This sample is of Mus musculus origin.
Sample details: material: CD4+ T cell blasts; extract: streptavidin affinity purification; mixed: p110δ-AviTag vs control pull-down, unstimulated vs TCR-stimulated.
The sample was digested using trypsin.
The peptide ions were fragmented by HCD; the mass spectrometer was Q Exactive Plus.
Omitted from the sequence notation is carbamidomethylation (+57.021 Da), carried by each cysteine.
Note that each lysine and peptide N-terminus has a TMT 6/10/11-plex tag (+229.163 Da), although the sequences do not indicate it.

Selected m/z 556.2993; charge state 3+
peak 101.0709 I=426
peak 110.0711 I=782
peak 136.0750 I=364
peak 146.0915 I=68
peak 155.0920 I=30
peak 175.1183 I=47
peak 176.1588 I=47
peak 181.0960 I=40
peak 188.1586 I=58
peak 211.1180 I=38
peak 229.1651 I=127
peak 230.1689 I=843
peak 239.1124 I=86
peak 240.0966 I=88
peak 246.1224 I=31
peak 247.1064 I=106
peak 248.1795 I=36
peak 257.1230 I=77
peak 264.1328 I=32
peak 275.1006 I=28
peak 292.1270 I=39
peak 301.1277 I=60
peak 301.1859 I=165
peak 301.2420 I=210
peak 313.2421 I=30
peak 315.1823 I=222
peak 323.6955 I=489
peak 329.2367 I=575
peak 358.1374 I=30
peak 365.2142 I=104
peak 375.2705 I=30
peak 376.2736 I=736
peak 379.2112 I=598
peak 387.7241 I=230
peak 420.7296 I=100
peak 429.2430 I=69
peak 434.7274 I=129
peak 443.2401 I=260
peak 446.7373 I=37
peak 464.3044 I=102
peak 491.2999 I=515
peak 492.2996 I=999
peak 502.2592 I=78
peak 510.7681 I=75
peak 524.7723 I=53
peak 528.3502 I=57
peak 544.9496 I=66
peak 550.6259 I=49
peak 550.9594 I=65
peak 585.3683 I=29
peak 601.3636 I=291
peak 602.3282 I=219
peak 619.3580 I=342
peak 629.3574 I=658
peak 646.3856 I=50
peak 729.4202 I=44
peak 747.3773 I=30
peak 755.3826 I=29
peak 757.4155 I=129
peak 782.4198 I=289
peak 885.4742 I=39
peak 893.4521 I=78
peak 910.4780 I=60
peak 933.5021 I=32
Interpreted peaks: 492.2996 -> b2 | 230.1689 -> whole tag | 110.0711 -> Imm-H | 376.2736 -> y1 | 629.3574 -> b3 | 379.2112 -> b4++ | 329.2367 -> b1 | 491.2999 -> y2 | 101.0709 -> Imm-Q | 136.0750 -> Imm-Y | 619.3580 -> y3 | 601.3636 -> a3 | 782.4198 -> y4 | 443.2401 -> b5++ | 315.1823 -> b3++ | 602.3282 -> y3-NH3 | 301.2420 -> a1 | 434.7274 -> b5-NH3++ | 757.4155 -> b4 | 464.3044 -> a2 | 893.4521 -> y5-NH3 | 257.1230 -> internal QQ | 510.7681 -> y6-H2O++ | 550.9594 -> precursor-NH3+++ 13C | 301.1277 -> internal YH | 910.4780 -> y5 | 524.7723 -> b6++ | 550.6259 -> precursor-NH3+++ | 729.4202 -> a4 | 885.4742 -> b5 | 292.1270 -> internal QY | 446.7373 -> y5-H2O++ | 264.1328 -> internal QY-CO
Best candidate: VYHQQYQDK
Estimated probability: 99%
Modified residues: only the fixed ones | Elemental formula: C70[13C]8H117N17[15N]2O21 | Error: -7.2 ppm | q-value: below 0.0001 | Protein: Phosphatidylinositol 3-kinase regulatory subunit beta (Pik3r2, O08908) | Organism: Mus musculus | Measured neutral mass: 1665.876 Da